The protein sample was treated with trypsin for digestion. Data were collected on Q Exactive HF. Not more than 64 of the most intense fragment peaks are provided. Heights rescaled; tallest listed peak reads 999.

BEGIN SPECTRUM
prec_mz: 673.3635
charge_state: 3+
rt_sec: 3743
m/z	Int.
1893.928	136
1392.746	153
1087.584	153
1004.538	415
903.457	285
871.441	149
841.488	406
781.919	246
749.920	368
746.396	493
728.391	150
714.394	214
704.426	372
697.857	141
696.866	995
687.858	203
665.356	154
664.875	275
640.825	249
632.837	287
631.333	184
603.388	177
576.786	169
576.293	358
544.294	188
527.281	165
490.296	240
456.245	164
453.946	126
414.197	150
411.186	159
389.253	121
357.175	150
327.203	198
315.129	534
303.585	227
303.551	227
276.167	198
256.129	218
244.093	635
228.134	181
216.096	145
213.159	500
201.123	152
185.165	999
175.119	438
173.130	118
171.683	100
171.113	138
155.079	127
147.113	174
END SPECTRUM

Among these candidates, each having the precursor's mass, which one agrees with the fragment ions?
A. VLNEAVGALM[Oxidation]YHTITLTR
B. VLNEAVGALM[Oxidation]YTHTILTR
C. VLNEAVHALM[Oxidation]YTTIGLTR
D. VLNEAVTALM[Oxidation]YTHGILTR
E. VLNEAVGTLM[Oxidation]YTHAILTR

A = VLNEAVGALM[Oxidation]YHTITLTR. Matched b and y ions by option: 19 for A, 17 for B, 12 for C, 12 for D and 12 for E.

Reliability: 0.99
Peak annotations:
y1: 175.119
y2: 276.167
y3: 389.253
y4: 490.296
y5: 603.388
y6: 704.426
y7: 841.488
y8: 1004.538
y9++: 576.293
y10++: 632.837
y12: 1392.746
y12++: 696.866
y13++: 746.396
y14++: 781.919
y16++: 903.457
b2: 213.159
b3: 327.203
b4: 456.245
b5: 527.281
y9-CH4SO: 1087.584
y9-CH4SO++: 544.294
y12-H2O++: 687.858
y14-CH4SO++: 749.920
b7-H2O: 665.356
a2: 185.165
int. AV: 171.113
int. NE-CO: 216.096
int. LN: 228.134
int. NE: 244.093
int. NEA: 315.129
int. LNE: 357.175
int. NEAV: 414.197